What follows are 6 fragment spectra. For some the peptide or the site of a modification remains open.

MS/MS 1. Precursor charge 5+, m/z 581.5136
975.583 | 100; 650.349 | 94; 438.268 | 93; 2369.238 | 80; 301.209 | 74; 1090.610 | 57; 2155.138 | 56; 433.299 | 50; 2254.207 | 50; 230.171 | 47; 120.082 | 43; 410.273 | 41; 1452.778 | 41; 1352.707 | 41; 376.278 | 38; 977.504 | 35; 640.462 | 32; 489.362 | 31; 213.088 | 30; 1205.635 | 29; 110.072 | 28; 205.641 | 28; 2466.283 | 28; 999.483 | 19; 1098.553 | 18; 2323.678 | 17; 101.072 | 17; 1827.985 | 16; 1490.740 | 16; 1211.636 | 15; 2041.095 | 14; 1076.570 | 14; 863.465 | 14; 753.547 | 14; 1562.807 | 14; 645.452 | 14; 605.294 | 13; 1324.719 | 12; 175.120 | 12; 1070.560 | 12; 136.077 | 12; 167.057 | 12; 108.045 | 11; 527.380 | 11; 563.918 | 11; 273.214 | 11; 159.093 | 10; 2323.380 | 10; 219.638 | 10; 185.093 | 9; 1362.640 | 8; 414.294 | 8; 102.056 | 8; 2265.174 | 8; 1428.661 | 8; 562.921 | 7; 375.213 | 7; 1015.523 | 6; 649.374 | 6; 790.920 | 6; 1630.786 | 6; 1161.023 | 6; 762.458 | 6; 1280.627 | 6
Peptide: unassigned

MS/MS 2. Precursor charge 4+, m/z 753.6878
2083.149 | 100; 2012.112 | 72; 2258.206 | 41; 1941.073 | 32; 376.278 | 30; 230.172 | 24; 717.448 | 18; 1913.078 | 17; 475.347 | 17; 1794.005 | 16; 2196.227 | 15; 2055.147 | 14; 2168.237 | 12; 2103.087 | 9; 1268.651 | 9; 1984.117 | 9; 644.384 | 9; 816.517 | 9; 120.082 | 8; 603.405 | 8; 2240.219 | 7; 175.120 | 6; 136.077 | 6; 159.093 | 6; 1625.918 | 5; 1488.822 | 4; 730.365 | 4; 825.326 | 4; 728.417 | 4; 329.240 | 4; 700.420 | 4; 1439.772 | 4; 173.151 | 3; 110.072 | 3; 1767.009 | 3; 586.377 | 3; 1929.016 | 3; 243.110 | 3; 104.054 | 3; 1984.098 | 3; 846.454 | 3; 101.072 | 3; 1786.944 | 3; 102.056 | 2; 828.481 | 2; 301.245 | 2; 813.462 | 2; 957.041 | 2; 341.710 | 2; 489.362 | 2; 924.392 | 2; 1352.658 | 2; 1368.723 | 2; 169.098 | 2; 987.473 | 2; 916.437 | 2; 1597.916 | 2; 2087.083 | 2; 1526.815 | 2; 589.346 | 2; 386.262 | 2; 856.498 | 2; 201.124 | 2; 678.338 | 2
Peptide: [TMT6plex]-VLSDMAIH[Carbamidomethyl]DK[TMT6plex]PAFAAIVNQVK[TMT6plex]
Estimated probability: 0.70
Assignments: 2083.15 b15 | 2012.11 b14 | 1941.07 b13 | 376.28 y1 | 230.17 tag ion | 717.45 y4 | 1913.08 a13 | 475.35 y2 | 1794.01 b12 | 2196.23 b16 | 2055.15 a15 | 2168.24 a16 | 1268.65 b9 | 1984.12 a14 | 644.38 b4 | 816.52 y5 | 120.08 Imm-F | 603.41 y3 | 1625.92 b10 | 329.24 b1 | 700.42 y4-NH3 | 110.07 Imm-H | 586.38 y3-NH3 | 243.11 NQ internal | 104.05 Imm-M | 846.45 b6 | 101.07 Imm-Q | 301.25 a1 | 813.46 b10++ | 169.10 PA internal | 1597.92 a10 | 201.12 LS internal

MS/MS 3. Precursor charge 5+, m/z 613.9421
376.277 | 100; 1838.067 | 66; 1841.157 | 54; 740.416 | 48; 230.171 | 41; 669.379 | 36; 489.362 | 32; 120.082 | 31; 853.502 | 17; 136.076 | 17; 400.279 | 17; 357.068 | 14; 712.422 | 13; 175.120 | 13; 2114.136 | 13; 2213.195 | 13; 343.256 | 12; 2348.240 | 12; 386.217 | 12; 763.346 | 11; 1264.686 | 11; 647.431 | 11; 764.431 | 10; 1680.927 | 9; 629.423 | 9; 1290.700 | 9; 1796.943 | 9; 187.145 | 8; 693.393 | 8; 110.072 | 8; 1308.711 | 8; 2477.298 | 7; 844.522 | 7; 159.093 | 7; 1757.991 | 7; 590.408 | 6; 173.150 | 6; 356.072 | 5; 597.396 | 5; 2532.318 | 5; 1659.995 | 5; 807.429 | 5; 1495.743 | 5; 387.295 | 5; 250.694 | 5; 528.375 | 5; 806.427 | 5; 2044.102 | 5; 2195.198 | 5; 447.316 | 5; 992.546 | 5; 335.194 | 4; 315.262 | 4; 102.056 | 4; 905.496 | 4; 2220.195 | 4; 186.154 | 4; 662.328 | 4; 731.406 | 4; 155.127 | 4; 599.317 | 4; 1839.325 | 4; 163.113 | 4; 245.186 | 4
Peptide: [TMT6plex]-LGPDGALVAFDK[TMT6plex]DPAAIAEAGTIK[TMT6plex], carrying a calcium ion in place of two protons (+37.947 Da) at an undetermined site
Estimated probability: 0.90
Protein match: Ribosomal RNA small subunit methyltransferase H (rsmH, Q0K6L6)
Position in protein: 52-75
Assignments: 376.28 y1 | 740.42 b6 | 230.17 tag ion | 669.38 b5 | 489.36 y2 | 120.08 Imm-F | 853.50 b7 | 400.28 b2 | 712.42 a6 | 2114.14 y16 | 2213.20 y17 | 343.26 b1 | 2348.24 b19 | 647.43 y4 | 629.42 y4-H2O | 693.39 y12++ | 590.41 y3 | 2195.20 y17-H2O | 315.26 a1 | 102.06 Imm-E | 245.19 y2++

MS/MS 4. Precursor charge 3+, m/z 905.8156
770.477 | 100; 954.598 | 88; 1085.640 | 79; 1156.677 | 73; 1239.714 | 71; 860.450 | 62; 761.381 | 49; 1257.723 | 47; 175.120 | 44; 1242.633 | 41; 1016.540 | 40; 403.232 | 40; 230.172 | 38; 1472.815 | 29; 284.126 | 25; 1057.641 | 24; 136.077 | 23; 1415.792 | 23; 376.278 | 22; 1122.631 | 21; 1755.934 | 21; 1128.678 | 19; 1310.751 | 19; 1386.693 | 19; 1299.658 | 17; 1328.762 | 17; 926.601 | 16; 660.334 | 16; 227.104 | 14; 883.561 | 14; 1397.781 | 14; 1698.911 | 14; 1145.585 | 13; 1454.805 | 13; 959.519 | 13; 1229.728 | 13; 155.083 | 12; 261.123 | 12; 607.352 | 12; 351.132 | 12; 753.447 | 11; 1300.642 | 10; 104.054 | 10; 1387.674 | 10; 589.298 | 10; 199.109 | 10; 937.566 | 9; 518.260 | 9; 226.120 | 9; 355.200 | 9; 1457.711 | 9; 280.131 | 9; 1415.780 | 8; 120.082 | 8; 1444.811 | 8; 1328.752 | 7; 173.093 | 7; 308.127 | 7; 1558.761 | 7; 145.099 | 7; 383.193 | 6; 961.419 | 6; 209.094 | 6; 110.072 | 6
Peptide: [TMT6plex]-RLGVDLAMATASGPEGVVTAADVER isolated at M+1
Estimated probability: 0.99
Chemical formula: C112[13C]4H197N32[15N]O39S
Protein match: Dihydrolipoamide acetyltransferase component of pyruvate dehydrogenase complex (bkdB, Q0JZ07)
Position in protein: 129-153
Assignments: 770.48 b5 | 954.60 b7 | 1085.64 b8 | 1156.68 b9 | 1239.71 b10-H2O | 860.45 y8 | 761.38 y7 | 1257.72 b10 | 175.12 y1 | 1242.63 y12 | 1016.54 y10 | 403.23 y3 | 230.17 tag ion | 1472.82 b13 | 284.13 GPE internal | 1057.64 a8 | 1415.79 b12 | 1755.93 b16 | 1128.68 a9 | 1310.75 b11-H2O | 1386.69 y14 | 1299.66 y13 | 926.60 a7 | 660.33 y6 | 227.10 PE internal | 883.56 b6 | 1397.78 b12-H2O | 1698.91 b15 | 1145.59 y11 | 1454.81 b13-H2O | 959.52 y9 | 1229.73 a10 | 155.08 GP internal | 753.45 b5-NH3 | 104.05 Imm-M | 589.30 y5 | 199.11 PE-CO internal | 937.57 b7-NH3 | 518.26 y4 | 1328.75 b11 | 173.09 AT internal | 145.10 AT-CO internal | 383.19 PEGV internal | 209.09 PE-H2O internal

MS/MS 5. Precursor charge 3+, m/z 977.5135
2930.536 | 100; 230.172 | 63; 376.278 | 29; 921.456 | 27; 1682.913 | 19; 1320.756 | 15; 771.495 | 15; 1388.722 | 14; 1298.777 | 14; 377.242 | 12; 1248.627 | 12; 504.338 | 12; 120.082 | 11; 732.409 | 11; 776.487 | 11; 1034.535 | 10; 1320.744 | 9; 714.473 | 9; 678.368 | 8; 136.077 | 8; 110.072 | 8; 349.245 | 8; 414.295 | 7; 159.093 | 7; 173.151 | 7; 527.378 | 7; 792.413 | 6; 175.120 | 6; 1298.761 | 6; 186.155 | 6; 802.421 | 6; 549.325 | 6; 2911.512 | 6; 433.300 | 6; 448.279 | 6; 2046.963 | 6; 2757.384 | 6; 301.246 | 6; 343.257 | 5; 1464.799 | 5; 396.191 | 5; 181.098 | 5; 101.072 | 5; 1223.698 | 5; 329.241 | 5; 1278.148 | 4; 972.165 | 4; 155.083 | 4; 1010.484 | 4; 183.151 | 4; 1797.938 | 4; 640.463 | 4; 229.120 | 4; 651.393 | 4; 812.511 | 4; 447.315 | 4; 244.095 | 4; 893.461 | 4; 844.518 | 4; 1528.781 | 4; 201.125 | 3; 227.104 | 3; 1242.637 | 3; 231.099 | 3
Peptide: unidentified

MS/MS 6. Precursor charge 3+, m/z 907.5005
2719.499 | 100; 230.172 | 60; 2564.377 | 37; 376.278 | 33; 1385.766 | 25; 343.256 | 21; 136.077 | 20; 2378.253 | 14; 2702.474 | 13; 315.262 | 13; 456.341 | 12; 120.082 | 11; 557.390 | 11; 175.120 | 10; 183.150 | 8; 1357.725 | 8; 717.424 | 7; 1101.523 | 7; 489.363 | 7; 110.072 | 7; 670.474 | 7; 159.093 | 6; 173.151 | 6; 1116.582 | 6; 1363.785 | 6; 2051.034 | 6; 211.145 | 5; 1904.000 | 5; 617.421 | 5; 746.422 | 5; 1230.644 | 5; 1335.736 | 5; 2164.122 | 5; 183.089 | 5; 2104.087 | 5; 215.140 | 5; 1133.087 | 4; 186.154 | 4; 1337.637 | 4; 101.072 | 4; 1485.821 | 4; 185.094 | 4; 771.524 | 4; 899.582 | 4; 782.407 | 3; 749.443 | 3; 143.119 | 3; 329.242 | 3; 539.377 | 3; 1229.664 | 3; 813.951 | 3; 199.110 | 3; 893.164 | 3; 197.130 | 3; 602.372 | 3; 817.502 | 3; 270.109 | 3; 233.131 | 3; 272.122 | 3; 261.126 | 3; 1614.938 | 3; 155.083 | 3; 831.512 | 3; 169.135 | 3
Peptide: unidentified

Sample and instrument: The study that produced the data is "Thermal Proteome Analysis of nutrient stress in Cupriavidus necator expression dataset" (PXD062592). The sample material stems from Cupriavidus necator H16. Proteolysis: trypsin. The spectra were recorded on Q Exactive. Peaks come from MaxQuant's processed lists, in which most multiply charged fragments are given as 1+.